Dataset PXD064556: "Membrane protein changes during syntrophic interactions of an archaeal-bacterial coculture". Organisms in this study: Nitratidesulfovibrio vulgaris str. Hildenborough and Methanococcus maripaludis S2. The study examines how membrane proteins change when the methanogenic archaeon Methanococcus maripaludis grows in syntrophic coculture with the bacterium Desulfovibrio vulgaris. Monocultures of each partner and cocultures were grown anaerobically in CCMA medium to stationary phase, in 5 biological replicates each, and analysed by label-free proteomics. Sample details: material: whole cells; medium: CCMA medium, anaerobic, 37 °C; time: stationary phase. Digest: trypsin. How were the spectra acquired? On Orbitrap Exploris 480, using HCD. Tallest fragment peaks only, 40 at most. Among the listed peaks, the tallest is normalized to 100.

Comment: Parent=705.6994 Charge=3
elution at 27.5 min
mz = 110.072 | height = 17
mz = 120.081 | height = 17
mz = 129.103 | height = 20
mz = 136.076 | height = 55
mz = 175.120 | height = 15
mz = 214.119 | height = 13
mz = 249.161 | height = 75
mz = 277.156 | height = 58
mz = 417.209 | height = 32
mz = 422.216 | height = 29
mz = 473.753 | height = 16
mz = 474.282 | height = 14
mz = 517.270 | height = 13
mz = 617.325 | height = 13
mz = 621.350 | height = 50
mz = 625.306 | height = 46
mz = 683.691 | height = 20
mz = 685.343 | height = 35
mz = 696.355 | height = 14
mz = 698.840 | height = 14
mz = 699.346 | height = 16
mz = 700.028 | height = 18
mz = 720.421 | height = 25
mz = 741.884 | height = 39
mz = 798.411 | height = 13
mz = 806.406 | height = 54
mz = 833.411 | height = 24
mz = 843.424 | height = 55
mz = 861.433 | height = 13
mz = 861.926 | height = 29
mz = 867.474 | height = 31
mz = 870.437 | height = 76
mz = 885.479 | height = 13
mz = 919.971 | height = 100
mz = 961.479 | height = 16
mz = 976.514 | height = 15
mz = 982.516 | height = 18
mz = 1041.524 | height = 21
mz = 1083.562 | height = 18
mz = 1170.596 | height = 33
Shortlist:
* YLVQELGRDPTPEEIAER | 99%
Modifications: none
Chemical formula: C92H147N25O32
Precursor mass error: +5.7 ppm
Bond coverage: 10 of 17
Protein: RNA polymerase sigma factor SigA (rpoD, Q72B50)
Organism: Nitratidesulfovibrio vulgaris
Measured neutral mass: 2114.076 Da
Annotated peaks:
136.076,immonium Y
175.120,y_1
249.161,a_2
277.156,b_2
422.216,y_7^2
617.325,y_5
685.343,y_12^2
700.028,prec-NH3^3
741.884,y_13^2
806.406,y_14^2
843.424,y_7
861.433,y_15-H2O^2
870.437,y_15^2
919.971,y_16^2
976.514,y_17^2
1041.524,y_9